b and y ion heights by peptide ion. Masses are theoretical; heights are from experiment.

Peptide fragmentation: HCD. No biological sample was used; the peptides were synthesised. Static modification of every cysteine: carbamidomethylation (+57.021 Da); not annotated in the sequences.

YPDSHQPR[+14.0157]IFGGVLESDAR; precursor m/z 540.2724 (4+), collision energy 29
[175.119,6] [y1]
[224.611,3] [y4^2]
[246.156,44] [y2]
[345.674,7] [y6^2]
[361.183,10] [y3]
[376.150,2] [b3]
[448.215,52] [y4]
[457.226,2] [b12^3]
[577.258,65] [y5]
[582.306,2] [y11^2]
[600.241,4] [b5]
[628.315,3] [b10^2]
[633.322,1] [y17^3]
[656.825,2] [b11^2]
[665.673,8] [y18^3]
[685.336,84] [b12^2]
[690.342,19] [y6]
[715.891,6] [y13^2]
[728.300,5] [b6]
[734.870,100] [b13^2]
[791.412,22] [b14^2]
[855.934,3] [b15^2]
[1369.665,2] [b12]

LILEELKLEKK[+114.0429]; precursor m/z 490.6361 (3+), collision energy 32
[227.175,39] [b2]
[261.156,29] [y1]
[389.251,17] [y2]
[436.782,8] [y6^2]
[501.303,8] [y7^2]
[518.293,16] [y3]
[565.824,30] [y8^2]
[622.366,100] [y9^2]
[631.377,35] [y4]
[678.909,19] [y10^2]
[759.472,30] [y5]
[872.556,18] [y6]
[1001.599,19] [y7]
[1130.642,9] [y8]

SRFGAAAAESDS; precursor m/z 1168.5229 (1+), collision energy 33
[244.140,10] [b2]
[308.109,2] [y3]
[391.209,4] [b3]
[448.230,2] [b4]
[508.189,2] [y5]
[519.267,3] [b5]
[579.226,2] [y6]
[590.305,4] [b6]
[650.263,2] [y7]
[661.342,4] [b7]
[732.379,4] [b8]
[861.421,23] [b9]
[925.390,2] [y10]
[948.453,4] [b10]
[1063.480,100] [b11]
[1081.491,60] [y11]

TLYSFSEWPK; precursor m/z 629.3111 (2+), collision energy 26
[147.113,1] [y1]
[215.139,45] [b2]
[244.166,12] [y2]
[378.202,7] [b3]
[397.198,1] [y6^2]
[430.245,6] [y3]
[465.234,2] [b4]
[522.245,10] [y8^2]
[559.287,2] [y4]
[646.320,13] [y5]
[793.388,19] [y6]
[880.420,44] [y7]
[1043.483,100] [y8]
[1156.567,1] [y9]

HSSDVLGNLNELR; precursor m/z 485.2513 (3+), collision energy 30
[175.119,18] [y1]
[225.098,12] [b2]
[288.203,12] [y2]
[320.158,2] [b6^2]
[322.690,5] [y5^2]
[417.246,13] [y3]
[427.157,34] [b4]
[462.233,2] [b9^2]
[526.226,100] [b5]
[531.289,64] [y4]
[639.310,16] [b6]
[644.373,22] [y5]
[696.331,15] [b7]
[758.416,17] [y6]
[810.374,23] [b8]
[815.437,47] [y7]

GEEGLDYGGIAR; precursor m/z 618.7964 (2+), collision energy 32
[175.119,16] [y1]
[187.071,70] [b2]
[246.156,13] [y2]
[316.114,10] [b3]
[359.240,3] [y3]
[373.135,12] [b4]
[416.262,14] [y4]
[473.283,64] [y5]
[486.219,7] [b5]
[601.246,1] [b6]
[636.346,75] [y6]
[751.373,100] [y7]
[864.457,19] [y8]
[921.479,54] [y9]
[1050.521,18] [y10]

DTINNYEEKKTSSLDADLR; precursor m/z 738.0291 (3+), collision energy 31
[175.119,13] [y1]
[217.082,48] [b2]
[288.203,100] [y2]
[330.166,8] [b3]
[403.230,7] [y3]
[444.209,16] [b4]
[474.267,25] [y4]
[589.294,35] [y5]
[702.378,25] [y6]
[746.386,5] [y13^2]
[789.410,39] [y7]
[876.442,63] [y8]
[884.939,57] [y15^2]
[905.429,4] [b16^2]
[941.961,98] [y16^2]
[977.490,46] [y9]
[998.503,25] [y17^2]
[1019.484,4] [b18^2]

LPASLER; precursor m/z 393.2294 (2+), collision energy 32
[175.119,13] [y1]
[211.144,4] [b2]
[304.162,3] [y2]
[336.687,53] [y6^2]
[417.246,5] [y3]
[504.278,61] [y4]
[575.315,100] [y5]
[672.367,43] [y6]

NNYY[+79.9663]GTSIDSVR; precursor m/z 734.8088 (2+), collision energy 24
[175.119,13] [y1]
[229.093,62] [b2]
[274.187,6] [y2]
[361.219,20] [y3]
[392.156,39] [b3]
[476.246,43] [y4]
[589.330,18] [y5]
[620.766,70] [y10^2]
[635.186,27] [b4]
[676.362,44] [y6]
[677.787,27] [y11^2]
[692.208,3] [b5]
[777.410,17] [y7]
[793.255,6] [b6]
[834.432,90] [y8]
[880.287,2] [b7]
[993.371,2] [b8]
[1077.461,100] [y9]
[1108.398,3] [b9]
[1240.525,55] [y10]